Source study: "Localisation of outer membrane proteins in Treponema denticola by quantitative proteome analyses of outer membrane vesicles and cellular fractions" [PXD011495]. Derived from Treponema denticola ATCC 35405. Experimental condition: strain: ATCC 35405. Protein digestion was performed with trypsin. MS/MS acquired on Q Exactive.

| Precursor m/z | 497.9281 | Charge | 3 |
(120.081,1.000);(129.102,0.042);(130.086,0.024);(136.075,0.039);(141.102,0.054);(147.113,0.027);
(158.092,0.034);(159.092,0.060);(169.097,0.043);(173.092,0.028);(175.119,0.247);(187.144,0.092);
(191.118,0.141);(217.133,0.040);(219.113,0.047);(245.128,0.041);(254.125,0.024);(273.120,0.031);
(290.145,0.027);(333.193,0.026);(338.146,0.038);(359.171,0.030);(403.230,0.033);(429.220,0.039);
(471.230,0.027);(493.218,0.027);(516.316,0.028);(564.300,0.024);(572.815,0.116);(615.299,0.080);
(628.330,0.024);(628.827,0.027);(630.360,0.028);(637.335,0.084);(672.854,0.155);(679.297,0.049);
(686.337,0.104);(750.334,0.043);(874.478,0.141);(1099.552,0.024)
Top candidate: FAENRPFNLIDR
Match confidence: 0.99
Runners-up: n/a
Theoretical neutral mass: 1490.7630 Da
Error: -0.4 ppm
Matched intensity: 73%
Bond coverage: 9 of 11
Protein: TPR domain protein (TDE_1125, Q73NM7)
Taxon: Treponema denticola
Precursor neutral mass: 1490.762 Da
Order not fixed by the main ion series: N4-R5, P6-F7
Matched peaks:
120.08 → imm(F)
158.09 → y(1)-NH3
175.12 → y(1)
191.12 → a(2)
217.13 → internal-PF-CO
219.11 → b(2)
245.13 → internal-PF
273.12 → y(2)-NH3
290.15 → y(2)
359.17 → internal-PFN
403.23 → y(3)
471.23 → internal-AENR
516.32 → y(4)
564.30 → y(9)-NH3++
572.82 → y(9)++
628.33 → y(10)-H2O++
628.83 → y(10)-NH3++
630.36 → y(5)
637.34 → y(10)++
672.85 → y(11)++
874.48 → y(7)